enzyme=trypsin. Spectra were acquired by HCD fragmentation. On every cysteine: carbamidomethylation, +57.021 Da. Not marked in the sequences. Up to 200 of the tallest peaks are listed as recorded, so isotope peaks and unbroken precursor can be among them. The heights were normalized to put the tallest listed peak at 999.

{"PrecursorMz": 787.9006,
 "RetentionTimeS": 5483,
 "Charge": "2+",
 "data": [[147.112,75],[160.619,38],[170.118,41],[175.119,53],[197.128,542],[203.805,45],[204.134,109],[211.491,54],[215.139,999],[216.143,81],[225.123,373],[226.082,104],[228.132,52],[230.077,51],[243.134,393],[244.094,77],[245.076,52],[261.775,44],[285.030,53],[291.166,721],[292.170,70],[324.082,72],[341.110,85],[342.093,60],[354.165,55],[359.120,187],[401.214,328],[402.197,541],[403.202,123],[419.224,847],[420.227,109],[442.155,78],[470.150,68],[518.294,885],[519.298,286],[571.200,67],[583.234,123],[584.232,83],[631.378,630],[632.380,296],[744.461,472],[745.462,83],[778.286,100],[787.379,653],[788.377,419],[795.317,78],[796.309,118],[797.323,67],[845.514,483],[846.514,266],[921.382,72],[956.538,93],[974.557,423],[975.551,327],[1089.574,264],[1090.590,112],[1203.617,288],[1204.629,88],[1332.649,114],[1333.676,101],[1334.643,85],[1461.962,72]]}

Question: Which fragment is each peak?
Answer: 215.14 (a2+), 518.29 (y5+), 419.22 (y4+), 291.17 (y3+), 631.38 (y6+), 402.20 (y4-NH3+), 845.51 (y8+), 744.46 (y7+), 974.56 (y9+), 243.13 (b2+), 225.12 (b2-H2O+), 401.21 (y4-H2O+), 975.55 (y9+ 13C), 632.38 (y6+ 13C), 1203.62 (y11+), 519.30 (y5+ 13C), 846.51 (y8+ 13C), 1089.57 (y10+), 359.12 (int. END), 403.20 (y4-NH3+ 13C), 583.23 (b5-H2O+), 1332.65 (y12+), 420.23 (y4+ 13C), 204.13 (y2+), 226.08 (int. EN-H2O), 956.54 (y9-H2O+), 1204.63 (y11+ 13C), 341.11 (int. END-H2O), 584.23 (b5-H2O+ 13C), 745.46 (y7+ 13C), 216.14 (a2+ 13C), 244.09 (int. EN), 147.11 (y1+), 292.17 (y3+ 13C), 354.17 (b3-H2O+), 228.13 (int. VQ), 245.08 (int. DE), 230.08 (int. ND)

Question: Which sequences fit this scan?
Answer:
1. ELENDETLLVQSGK | 99%

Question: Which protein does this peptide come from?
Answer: Urocanate hydratase (hutU, Q6MJM2, Bdellovibrio bacteriovorus), residues 71 to 84.

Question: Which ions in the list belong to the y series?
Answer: y1, y2, y3, y4, y5, y6, y7, y8, y9, y10, y11 and y12.

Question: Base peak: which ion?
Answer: It is a2+ at m/z 215.139: the first 2 residues (EL), charge 1+, minus CO.